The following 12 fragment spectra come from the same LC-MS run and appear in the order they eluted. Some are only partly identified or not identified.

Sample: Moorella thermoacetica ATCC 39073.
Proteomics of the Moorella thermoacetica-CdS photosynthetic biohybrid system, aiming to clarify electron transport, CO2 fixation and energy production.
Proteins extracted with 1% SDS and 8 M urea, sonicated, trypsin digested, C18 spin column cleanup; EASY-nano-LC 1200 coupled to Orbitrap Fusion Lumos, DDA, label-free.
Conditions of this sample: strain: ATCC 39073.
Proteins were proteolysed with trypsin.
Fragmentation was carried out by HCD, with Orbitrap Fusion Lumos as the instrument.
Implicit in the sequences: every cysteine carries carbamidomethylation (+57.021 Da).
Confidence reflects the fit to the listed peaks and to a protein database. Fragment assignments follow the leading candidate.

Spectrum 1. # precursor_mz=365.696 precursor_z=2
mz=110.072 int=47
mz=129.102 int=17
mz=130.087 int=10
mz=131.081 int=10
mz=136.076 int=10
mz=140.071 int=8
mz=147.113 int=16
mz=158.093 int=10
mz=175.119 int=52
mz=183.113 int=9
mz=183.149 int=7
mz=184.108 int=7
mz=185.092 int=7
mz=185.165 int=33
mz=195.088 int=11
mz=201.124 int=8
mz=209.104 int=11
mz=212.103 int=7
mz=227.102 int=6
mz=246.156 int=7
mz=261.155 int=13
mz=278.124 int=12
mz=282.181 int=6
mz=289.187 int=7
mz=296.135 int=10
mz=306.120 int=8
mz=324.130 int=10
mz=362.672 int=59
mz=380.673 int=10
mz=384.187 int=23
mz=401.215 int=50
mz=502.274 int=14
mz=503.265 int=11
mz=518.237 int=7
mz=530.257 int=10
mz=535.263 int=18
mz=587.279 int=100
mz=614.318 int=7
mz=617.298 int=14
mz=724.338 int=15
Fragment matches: y1 (175.119) | y2 (246.156) | y5 (502.274) | y6 (617.298) | y1-NH3 (158.093) | a2 (201.124)
Best hit: LDANAAR
Conf.: very likely

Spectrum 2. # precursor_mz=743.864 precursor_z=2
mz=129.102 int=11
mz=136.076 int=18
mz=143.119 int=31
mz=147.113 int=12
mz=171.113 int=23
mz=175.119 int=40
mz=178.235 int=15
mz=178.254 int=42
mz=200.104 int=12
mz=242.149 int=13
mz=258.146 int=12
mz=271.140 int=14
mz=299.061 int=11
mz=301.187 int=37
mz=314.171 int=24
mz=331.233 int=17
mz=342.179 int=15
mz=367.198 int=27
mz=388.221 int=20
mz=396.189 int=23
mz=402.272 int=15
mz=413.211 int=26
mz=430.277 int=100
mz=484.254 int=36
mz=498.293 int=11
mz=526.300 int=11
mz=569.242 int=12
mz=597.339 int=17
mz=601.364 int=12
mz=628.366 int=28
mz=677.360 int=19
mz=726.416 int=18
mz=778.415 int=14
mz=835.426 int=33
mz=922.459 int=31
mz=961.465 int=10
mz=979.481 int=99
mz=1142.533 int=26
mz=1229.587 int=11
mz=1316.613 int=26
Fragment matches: y1 (175.119) | y7 (677.360) | y8 (778.415) | y9 (835.426) | y10 (922.459) | y11 (979.481) | y12 (1142.533) | y13 (1229.587) | y14 (1316.613) | b2 (171.113) | b3 (258.146) | y11-H2O (961.465) | a2 (143.119) | imm Y (136.076)
Best hit: AVSSYGSGTSTSGAVR
Conf.: near certain

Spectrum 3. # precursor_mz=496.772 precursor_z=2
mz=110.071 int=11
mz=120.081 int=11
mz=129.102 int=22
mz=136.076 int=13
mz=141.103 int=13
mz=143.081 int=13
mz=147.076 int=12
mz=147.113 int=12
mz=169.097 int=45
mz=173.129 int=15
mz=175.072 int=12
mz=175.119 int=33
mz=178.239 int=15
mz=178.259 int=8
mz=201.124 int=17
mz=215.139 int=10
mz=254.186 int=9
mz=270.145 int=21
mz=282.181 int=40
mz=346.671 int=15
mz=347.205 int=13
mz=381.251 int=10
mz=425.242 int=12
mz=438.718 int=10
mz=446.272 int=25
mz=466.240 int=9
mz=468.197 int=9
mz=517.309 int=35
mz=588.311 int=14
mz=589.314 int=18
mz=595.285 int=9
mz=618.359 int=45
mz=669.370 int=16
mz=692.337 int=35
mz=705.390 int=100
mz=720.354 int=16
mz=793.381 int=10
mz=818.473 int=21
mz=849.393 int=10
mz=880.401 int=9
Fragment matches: y1 (175.119) | y3 (347.205) | y4 (446.272) | y5 (517.309) | y6 (618.359) | y7 (705.390) | y8 (818.473) | b2 (175.072) | b3-H2O (270.145) | a2 (147.076) | internal SL-CO (173.129) | internal SL (201.124)
Best hit: SSLSTAVATR
Conf.: near certain

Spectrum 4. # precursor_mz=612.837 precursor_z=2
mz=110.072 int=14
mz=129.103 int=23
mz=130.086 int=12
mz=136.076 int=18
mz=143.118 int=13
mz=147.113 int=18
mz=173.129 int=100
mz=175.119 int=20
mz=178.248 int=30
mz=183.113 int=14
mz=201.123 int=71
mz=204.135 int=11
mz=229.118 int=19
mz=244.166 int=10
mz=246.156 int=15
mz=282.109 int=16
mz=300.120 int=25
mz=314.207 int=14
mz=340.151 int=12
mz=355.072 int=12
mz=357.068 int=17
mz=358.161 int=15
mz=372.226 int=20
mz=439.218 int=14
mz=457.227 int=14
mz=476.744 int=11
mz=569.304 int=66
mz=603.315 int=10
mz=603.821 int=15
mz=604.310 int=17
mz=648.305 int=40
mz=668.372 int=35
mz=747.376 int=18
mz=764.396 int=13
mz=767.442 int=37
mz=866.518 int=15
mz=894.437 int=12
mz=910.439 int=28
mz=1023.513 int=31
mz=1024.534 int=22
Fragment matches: y1 (175.119) | y2 (246.156) | y5 (569.304) | y6 (668.372) | y7 (767.442) | y8 (866.518) | b2 (229.118) | b3 (358.161) | b4 (457.227) | b3-H2O (340.151) | b4-H2O (439.218) | a2 (201.123) | precursor-NH3^2+ (603.821)
Best hit: EVEVVVPPEAR as its M+1 isotope
Conf.: near certain

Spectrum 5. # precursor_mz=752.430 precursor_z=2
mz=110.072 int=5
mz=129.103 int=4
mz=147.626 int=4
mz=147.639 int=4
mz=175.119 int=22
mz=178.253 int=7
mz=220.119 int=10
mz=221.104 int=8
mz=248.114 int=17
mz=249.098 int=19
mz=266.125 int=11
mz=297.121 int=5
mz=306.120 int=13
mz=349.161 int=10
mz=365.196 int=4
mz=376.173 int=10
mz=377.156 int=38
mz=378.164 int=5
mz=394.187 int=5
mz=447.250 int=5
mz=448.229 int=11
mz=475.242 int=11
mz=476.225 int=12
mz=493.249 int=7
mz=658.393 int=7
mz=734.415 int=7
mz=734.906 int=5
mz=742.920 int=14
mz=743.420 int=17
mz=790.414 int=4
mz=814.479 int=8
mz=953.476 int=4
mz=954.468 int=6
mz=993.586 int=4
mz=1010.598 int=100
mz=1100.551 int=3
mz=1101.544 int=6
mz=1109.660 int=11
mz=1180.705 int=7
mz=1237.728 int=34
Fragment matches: y1 (175.119) | y6 (658.393) | y8 (814.479) | y10 (1010.598) | y11 (1109.660) | y12 (1180.705) | y13 (1237.728) | b2 (266.125) | b4 (394.187) | b5 (493.249) | b2-H2O (248.114) | b2-NH3 (249.098) | b3-NH3 (306.120) | b4-H2O (376.173) | b4-NH3 (377.156) | b5-H2O (475.242) | b5-NH3 (476.225) | precursor-H2O^2+ (742.920) | internal HGAV (365.196) | imm H (110.072) | precursor-H2O^2+ isotope (743.420)
Best hit: QHGAVPVGVGVLVDR as its M+1 isotope
Conf.: near certain

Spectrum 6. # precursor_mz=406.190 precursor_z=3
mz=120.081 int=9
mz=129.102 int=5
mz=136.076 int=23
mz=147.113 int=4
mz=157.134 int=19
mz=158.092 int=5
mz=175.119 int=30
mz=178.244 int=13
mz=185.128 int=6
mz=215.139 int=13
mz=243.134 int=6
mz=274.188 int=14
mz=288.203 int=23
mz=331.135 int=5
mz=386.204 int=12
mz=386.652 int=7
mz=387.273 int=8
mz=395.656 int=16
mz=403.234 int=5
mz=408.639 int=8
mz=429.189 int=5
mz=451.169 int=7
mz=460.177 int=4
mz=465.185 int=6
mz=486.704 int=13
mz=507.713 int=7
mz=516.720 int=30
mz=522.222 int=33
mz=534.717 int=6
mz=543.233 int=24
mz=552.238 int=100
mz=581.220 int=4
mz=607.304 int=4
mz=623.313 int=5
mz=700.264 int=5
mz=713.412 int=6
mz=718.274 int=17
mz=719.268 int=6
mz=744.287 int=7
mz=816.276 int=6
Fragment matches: y1 (175.119) | y2 (288.203) | y3 (403.234) | y5 (623.313) | y6^2+ (395.656) | y7^2+ (460.177) | y8^2+ (516.720) | y9^2+ (552.238) | b2 (185.128) | y1-NH3 (158.092) | y3-NH3 (386.204) | y6-H2O^2+ (386.652) | y7-H2O^2+ (451.169) | y8-H2O^2+ (507.713) | y9-H2O^2+ (543.233) | a2 (157.134) | internal LE-CO (215.139) | internal LE (243.134) | imm Y (136.076)
Best hit: LALEEGYDLR with a calcium ion in place of two protons (+37.947 Da) (unlocalised)
Conf.: very likely

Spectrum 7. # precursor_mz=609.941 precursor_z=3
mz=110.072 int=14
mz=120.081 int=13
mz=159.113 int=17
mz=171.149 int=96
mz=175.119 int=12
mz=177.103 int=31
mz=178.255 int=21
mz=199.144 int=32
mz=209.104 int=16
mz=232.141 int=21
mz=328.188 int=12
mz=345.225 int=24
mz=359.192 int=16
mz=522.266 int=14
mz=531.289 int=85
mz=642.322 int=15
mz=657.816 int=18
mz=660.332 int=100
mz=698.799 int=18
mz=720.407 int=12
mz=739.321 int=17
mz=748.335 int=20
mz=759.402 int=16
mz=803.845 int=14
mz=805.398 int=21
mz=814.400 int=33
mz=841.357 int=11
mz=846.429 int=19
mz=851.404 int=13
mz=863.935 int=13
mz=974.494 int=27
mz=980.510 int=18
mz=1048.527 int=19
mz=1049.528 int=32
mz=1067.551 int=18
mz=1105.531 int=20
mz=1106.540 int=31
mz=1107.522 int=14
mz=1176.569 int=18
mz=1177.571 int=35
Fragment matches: y13^2+ (698.799) | y14^2+ (748.335) | y14-H2O^2+ (739.321) | y15-NH3^2+ (803.845) | a2 (177.103) | imm F (120.081)
Best hit: GFQVAVDEPQELGGTDK with a calcium ion in place of two protons (+37.947 Da); the site is not settled
Conf.: toss-up

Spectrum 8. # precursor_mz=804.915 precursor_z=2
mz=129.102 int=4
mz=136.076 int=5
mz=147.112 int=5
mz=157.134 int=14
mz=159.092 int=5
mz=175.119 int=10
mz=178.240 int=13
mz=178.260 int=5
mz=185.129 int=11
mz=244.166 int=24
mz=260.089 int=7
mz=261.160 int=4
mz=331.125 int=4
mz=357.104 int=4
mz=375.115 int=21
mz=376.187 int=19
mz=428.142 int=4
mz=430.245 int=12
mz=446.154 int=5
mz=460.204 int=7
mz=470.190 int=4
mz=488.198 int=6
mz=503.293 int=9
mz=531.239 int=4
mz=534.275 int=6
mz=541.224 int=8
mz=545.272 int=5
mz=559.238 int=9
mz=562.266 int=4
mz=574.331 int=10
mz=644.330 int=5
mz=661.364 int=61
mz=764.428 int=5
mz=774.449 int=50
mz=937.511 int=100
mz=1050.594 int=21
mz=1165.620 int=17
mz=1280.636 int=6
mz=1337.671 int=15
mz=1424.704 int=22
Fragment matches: y1 (175.119) | y4 (503.293) | y5 (574.331) | y6 (661.364) | y7 (774.449) | y8 (937.511) | y9 (1050.594) | y10 (1165.620) | y12 (1337.671) | y13 (1424.704) | b2 (185.129) | b6 (559.238) | b6-H2O (541.224) | a2 (157.134) | a3 (244.166) | a6 (531.239) | internal SGD (260.089) | internal ASGD (331.125) | internal SGDD (375.115) | imm Y (136.076)
Best hit: LASGDDIYISASQIR
Conf.: near certain

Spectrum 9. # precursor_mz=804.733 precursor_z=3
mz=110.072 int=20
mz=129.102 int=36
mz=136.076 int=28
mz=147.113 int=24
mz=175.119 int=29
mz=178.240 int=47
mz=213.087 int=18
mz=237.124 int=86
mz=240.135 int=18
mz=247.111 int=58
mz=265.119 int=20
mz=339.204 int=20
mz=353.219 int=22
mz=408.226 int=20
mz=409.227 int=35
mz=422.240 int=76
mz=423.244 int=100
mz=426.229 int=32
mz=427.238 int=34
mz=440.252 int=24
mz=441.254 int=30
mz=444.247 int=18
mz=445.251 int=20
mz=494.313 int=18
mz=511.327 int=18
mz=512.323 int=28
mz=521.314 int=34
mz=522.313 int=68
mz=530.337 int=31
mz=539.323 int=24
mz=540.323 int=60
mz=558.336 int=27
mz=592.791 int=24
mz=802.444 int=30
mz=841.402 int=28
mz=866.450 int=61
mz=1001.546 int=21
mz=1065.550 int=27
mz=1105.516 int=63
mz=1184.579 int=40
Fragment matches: y1 (147.113) | y8 (866.450) | y10 (1065.550) | b2 (265.119) | b11 (1105.516) | y1-H2O (129.102) | y5-NH3 (558.336) | y10-CH4SO (1001.546) | b2-H2O (247.111) | a2 (237.124) | internal M(+15.99)ALL (445.251) | imm Y (136.076)
Best hit: TYDGKPVTAGDLEAQGSM(+15.99)ALLMK
Conf.: toss-up
Alternatives: TYDGKPVTAGDLEAQGSMALLM(+15.99)K (long shot)
These differ only in where the modification sits.

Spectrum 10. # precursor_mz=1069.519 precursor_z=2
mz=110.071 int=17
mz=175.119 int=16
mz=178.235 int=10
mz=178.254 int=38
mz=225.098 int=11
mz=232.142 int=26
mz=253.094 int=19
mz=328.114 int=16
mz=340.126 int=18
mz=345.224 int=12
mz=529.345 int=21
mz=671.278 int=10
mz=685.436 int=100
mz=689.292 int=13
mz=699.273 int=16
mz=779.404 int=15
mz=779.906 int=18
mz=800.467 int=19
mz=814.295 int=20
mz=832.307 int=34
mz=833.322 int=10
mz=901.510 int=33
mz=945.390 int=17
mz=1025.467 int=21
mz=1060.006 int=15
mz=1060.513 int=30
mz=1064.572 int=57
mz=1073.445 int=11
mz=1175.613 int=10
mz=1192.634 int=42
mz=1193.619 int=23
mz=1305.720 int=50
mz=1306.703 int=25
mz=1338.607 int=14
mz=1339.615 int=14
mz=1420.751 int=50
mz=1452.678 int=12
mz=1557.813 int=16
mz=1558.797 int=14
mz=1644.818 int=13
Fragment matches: y1 (175.119) | y2 (232.142) | y3 (345.224) | y5 (529.345) | y7 (685.436) | y8 (800.467) | y9 (901.510) | y10 (1064.572) | y11 (1192.634) | y12 (1305.720) | y13 (1420.751) | y14 (1557.813) | y14^2+ (779.404) | y15 (1644.818) | b7 (832.307) | b8 (945.390) | b9 (1073.445) | y11-NH3 (1175.613) | b3-H2O (328.114) | b6-H2O (699.273) | b7-H2O (814.295) | precursor-H2O^2+ (1060.006) | precursor-NH3^2+ (1060.513) | internal SH (225.098) | internal HD (253.094) | internal SHD (340.126) | imm H (110.071) | y14^2+ isotope (779.906)
Best hit: EESFSHDLQYTDGVALIGR as its M+1 isotope
Conf.: near certain

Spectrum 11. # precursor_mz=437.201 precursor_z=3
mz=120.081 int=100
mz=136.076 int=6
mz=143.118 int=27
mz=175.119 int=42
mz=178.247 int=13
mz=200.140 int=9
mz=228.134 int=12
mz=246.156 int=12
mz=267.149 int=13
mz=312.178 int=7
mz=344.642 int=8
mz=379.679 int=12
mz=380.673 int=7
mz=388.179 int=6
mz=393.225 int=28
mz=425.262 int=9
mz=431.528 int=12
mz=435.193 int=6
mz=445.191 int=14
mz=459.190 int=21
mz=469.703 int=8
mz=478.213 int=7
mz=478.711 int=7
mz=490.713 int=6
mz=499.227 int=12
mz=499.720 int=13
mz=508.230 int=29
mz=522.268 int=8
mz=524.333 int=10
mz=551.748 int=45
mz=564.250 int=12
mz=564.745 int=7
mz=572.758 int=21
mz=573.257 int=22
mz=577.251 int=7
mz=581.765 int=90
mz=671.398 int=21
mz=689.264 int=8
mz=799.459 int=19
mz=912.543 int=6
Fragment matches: y1 (175.119) | y2 (246.156) | y3 (393.225) | y4 (522.268) | y8^2+ (508.230) | y9^2+ (581.765) | y9^3+ (388.179) | b5 (689.264) | y7-H2O^2+ (435.193) | y8-H2O^2+ (499.227) | y8-NH3^2+ (499.720) | y9-H2O^2+ (572.758) | a2 (267.149) | precursor-NH3^3+ (431.528) | imm F (120.081) | y9-H2O^2+ isotope (573.257)
Best hit: FFQEVVEFAR with a calcium ion in place of two protons (+37.947 Da) (unlocalised)
Conf.: very likely

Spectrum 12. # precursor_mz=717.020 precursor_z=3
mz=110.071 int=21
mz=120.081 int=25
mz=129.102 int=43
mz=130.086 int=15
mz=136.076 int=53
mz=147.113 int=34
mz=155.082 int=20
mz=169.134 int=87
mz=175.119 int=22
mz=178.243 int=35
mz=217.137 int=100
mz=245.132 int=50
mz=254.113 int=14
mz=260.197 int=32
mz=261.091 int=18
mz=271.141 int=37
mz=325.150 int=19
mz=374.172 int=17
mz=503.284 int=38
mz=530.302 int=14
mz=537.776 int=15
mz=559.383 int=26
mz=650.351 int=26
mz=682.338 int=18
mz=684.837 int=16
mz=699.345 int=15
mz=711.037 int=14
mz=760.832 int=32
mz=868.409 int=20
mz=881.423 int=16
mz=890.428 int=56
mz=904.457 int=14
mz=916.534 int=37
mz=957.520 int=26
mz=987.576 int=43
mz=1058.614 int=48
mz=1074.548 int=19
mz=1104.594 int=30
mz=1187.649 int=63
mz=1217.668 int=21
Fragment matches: y1 (147.113) | y2 (260.197) | y4 (503.284) | y9 (1074.548) | y9^2+ (537.776) | y16^2+ (890.428) | b3 (271.141) | y1-NH3 (130.086) | y16-H2O^2+ (881.423) | b3-NH3 (254.113) | a2 (129.102) | imm F (120.081)
Best hit: GVNVPGAEISLPPFTEQDIK with a calcium ion in place of two protons (+37.947 Da); the site is not settled
Conf.: toss-up